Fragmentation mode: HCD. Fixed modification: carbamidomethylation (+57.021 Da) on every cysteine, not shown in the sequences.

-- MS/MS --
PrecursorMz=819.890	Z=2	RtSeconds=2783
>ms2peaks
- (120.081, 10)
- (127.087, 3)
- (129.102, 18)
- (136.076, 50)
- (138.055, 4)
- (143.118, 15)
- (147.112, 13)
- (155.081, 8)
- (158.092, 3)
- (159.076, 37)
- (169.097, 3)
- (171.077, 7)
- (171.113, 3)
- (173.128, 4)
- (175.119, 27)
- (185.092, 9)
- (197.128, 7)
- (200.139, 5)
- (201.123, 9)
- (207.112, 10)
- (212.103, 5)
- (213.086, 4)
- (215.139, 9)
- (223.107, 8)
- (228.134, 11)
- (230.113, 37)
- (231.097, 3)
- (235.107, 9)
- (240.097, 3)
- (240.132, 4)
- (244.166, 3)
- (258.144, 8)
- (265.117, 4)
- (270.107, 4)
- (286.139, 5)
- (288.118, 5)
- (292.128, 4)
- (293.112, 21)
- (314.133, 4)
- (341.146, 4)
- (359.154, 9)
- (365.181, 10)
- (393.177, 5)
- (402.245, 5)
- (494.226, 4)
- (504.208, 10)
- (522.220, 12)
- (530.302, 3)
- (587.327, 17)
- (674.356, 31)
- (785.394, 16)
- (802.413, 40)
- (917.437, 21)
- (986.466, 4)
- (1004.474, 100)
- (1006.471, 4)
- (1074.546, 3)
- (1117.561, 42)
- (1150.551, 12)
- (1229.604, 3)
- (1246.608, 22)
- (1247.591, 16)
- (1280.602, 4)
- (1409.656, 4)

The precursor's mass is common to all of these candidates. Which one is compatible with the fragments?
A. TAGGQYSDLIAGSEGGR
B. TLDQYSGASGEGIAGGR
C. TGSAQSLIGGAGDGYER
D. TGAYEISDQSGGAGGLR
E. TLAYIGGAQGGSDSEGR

Answer: D
Matching the b and y ions to the spectrum gives 4 for A, 3 for B, 2 for C, 15 for D and 2 for E.

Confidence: 99%
Annotated peaks: y11 (1004.474) | immonium Y (136.076) | y12 (1117.561) | y9 (802.413) | b3 (230.113) | b2 (159.076) | y8 (674.356) | y1 (175.119) | y13 (1246.608) | YE internal (293.112) | y10 (917.437) | y7 (587.327) | y9-NH3 (785.394) | GL-CO internal (143.118) | b5 (522.220) | GGL internal (228.134) | a4 (365.181) | AY-CO internal (207.112) | b5-H2O (504.208) | IS internal (201.123) | AY internal (235.107) | y4 (402.245) | b4 (393.177) | b3-H2O (212.103) | y14 (1409.656) | y11-H2O (986.466) | YE-CO internal (265.117) | y11-NH3++ (494.226) | GAY internal (292.128) | IS-CO internal (173.128) | GL internal (171.113) | y6 (530.302) | y1-NH3 (158.092)